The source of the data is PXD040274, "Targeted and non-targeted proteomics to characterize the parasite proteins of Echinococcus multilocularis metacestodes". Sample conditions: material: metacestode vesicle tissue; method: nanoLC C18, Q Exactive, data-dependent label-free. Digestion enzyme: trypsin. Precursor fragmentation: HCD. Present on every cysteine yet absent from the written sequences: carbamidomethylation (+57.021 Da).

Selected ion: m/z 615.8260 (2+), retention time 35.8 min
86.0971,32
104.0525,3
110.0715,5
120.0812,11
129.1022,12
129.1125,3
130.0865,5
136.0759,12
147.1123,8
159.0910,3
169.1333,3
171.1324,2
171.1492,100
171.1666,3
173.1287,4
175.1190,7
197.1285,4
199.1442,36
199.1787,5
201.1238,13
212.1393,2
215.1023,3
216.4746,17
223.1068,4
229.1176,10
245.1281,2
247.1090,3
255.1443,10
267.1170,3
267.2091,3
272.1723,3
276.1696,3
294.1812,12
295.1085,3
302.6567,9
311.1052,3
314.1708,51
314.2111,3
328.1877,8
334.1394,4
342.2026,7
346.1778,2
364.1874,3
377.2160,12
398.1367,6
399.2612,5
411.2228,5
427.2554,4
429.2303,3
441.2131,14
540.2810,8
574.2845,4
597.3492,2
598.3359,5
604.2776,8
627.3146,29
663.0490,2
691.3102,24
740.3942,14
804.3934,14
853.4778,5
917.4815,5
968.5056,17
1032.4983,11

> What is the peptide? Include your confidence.
VVDLISYM[Oxidation]FK
Est. probability: 99%

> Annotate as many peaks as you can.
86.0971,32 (immonium L/I)
104.0525,3 (immonium M)
110.0715,5 (?)
120.0812,11 (immonium F)
129.1022,12 (y1-H2O)
129.1125,3 (?)
130.0865,5 (y1-NH3)
136.0759,12 (immonium Y)
147.1123,8 (y1)
159.0910,3 (?)
169.1333,3 (?)
171.1324,2 (?)
171.1492,100 (a2)
171.1666,3 (?)
173.1287,4 (internal IS-CO)
175.1190,7 (?)
197.1285,4 (?)
199.1442,36 (b2)
199.1787,5 (?)
201.1238,13 (internal IS)
212.1393,2 (?)
215.1023,3 (internal VD)
216.4746,17 (?)
223.1068,4 (?)
229.1176,10 (internal DL)
245.1281,2 (?)
247.1090,3 (?)
255.1443,10 (?)
267.1170,3 (internal M[Oxidation]F-CO)
267.2091,3 (?)
272.1723,3 (?)
276.1696,3 (y2-H2O)
294.1812,12 (y2)
295.1085,3 (internal M[Oxidation]F)
302.6567,9 (?)
311.1052,3 (internal YM[Oxidation])
314.1708,51 (b3)
314.2111,3 (?)
328.1877,8 (internal VDL)
334.1394,4 (?)
342.2026,7 (internal DLI)
346.1778,2 (internal ISY-H2O)
364.1874,3 (internal ISY)
377.2160,12 (y3-CH4SO)
398.1367,6 (internal SYM[Oxidation])
399.2612,5 (a4)
411.2228,5 (?)
427.2554,4 (b4)
429.2303,3 (internal DLIS)
441.2131,14 (y3)
540.2810,8 (y4-CH4SO)
574.2845,4 (?)
597.3492,2 (?)
598.3359,5 (?)
604.2776,8 (y4)
627.3146,29 (y5-CH4SO)
663.0490,2 (?)
691.3102,24 (y5)
740.3942,14 (y6-CH4SO)
804.3934,14 (y6)
853.4778,5 (y7-CH4SO)
917.4815,5 (y7)
968.5056,17 (y8-CH4SO)
1032.4983,11 (y8)

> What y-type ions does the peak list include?
y1, y2, y3, y4, y5, y6, y7 and y8.

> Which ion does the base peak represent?
The m/z 171.1492 peak is a2, meaning the first 2 residues (VV), charge 1+, minus CO.

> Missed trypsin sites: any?
No missed cleavages.